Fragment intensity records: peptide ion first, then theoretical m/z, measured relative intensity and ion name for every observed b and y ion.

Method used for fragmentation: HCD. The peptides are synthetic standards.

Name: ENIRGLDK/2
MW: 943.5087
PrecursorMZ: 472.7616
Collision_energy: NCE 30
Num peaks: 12
147.113 100 y1
244.093 11 b2
262.140 22 y2
351.219 4 y6(2+)
375.224 4 y3
408.240 22 y7(2+)
432.245 10 y4
513.278 17 b4
588.346 9 y5
683.383 15 b6
701.430 13 y6
798.410 69 b7

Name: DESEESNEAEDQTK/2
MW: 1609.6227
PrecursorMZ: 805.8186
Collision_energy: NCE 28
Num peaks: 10
245.077 31 b2
248.160 23 y2
491.246 57 y4
620.289 19 y5
691.326 57 y6
820.368 40 y7
934.411 37 y8
1021.443 100 y9
1150.486 64 y10
1366.560 36 y12

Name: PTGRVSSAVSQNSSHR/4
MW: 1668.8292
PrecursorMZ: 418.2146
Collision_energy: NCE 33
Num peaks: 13
156.593 18 y2(2+)
175.119 100 y1
199.108 12 b2
312.178 75 y2
378.704 77 b8(2+)
399.210 52 y3
428.238 27 b9(2+)
471.754 23 b10(2+)
486.242 91 y4
600.285 84 y5
756.400 74 b8
815.375 25 y7
855.468 19 b9

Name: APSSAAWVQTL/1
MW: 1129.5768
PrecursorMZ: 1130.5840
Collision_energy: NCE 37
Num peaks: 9
132.102 10 y1
169.097 14 b2
233.150 5 y2
256.129 13 b3
343.161 47 b4
414.198 100 b5
485.235 53 b6
671.315 35 b7
770.383 11 b8

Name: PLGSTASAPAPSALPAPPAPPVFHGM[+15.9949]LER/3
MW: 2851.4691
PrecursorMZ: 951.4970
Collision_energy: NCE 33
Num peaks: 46
175.119 7 y1
211.144 11 b2
268.166 8 b3
304.162 1 y2
355.198 7 b4
379.684 1 y6(2+)
417.246 1 y3
453.219 2 y7(2+)
456.245 3 b5
502.753 1 y8(2+)
527.282 7 b6
551.279 7 y9(2+)
564.281 2 y4
599.805 51 y10(2+)
614.314 6 b7
621.302 5 y5
635.324 4 y11(2+)
683.850 6 y12(2+)
685.352 18 b8
732.377 100 y13(2+)
758.361 4 y6
767.895 1 y14(2+)
782.404 4 b9
816.422 4 y15(2+)
853.441 23 b10
872.964 1 y16(2+)
905.430 3 y7
950.494 1 b11
1000.525 2 y19(2+)
1004.498 1 y8
1037.526 8 b12
1084.570 2 y21(2+)
1101.551 6 y9
1108.563 11 b13
1163.604 1 y23(2+)
1198.604 18 y10
1221.647 10 b14
1269.641 3 y11
1318.700 1 b15
1321.673 1 y27(2+)
1366.694 12 y12
1389.737 6 b16
1463.746 15 y13
1534.783 3 y14
1631.836 10 y15
1654.880 1 b19

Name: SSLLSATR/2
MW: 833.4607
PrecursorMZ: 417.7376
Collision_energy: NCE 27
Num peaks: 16
175.071 14 b2
175.119 4 y1
217.622 1 y4(2+)
274.164 2 y5(2+)
276.167 3 y2
288.155 17 b3
330.706 2 y6(2+)
347.204 12 y3
374.222 1 y7(2+)
401.239 2 b4
434.236 100 y4
488.271 1 b5
547.320 86 y5
559.309 1 b6
660.404 27 y6
747.436 2 y7